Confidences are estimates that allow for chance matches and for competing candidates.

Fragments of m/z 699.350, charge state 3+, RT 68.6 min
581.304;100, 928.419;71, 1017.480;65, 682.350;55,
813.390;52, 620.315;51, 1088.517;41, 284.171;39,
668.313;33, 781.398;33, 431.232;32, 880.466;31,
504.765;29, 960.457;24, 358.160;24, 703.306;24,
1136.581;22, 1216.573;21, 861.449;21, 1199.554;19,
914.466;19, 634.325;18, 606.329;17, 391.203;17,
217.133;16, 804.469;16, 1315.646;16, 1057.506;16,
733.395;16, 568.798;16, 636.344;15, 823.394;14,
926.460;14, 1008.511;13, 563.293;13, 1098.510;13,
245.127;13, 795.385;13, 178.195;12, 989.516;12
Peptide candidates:
1) FPSAQHLVQAGFMTPAEHK | high, 99%
Chemical formula: C95H142N26O26S; Calculated monoisotopic mass: 2095.0309 Da; Organism: Homo sapiens; Precursor neutral mass: 2095.028 Da; Order taken from the database: F1-P2, S3-H6, P15-E17, H18-K19
Assignments:
m/z 217.133: a2
m/z 245.127: b2
m/z 284.171: y2
m/z 391.203: b7²⁺
m/z 504.765: b9²⁺
m/z 563.293: y5-H2O
m/z 568.798: b11²⁺
m/z 581.304: y5
m/z 634.325: internal-PSAQHL
m/z 668.313: b6
m/z 682.350: y6
m/z 781.398: b7
m/z 795.385: y7-H2O
m/z 813.390: y7
m/z 880.466: b8
m/z 926.460: y17²⁺
m/z 960.457: y8
m/z 1017.480: y9
m/z 1088.517: y10
m/z 1136.581: b11
m/z 1199.554: y11-NH3
m/z 1216.573: y11
m/z 1315.646: y12

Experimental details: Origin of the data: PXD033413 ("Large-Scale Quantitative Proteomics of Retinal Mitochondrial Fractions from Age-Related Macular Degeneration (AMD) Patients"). The sample was prepared from Homo sapiens. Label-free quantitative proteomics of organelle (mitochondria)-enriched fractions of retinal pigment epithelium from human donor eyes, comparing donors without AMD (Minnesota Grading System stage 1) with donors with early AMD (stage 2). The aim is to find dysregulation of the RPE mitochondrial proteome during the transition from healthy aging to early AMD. Sample details: material: retinal pigment epithelium, organelle-enriched fraction; clinical group: early AMD (Minnesota Grading System stage 2). enzyme=trypsin. The instrument was Orbitrap Fusion Lumos.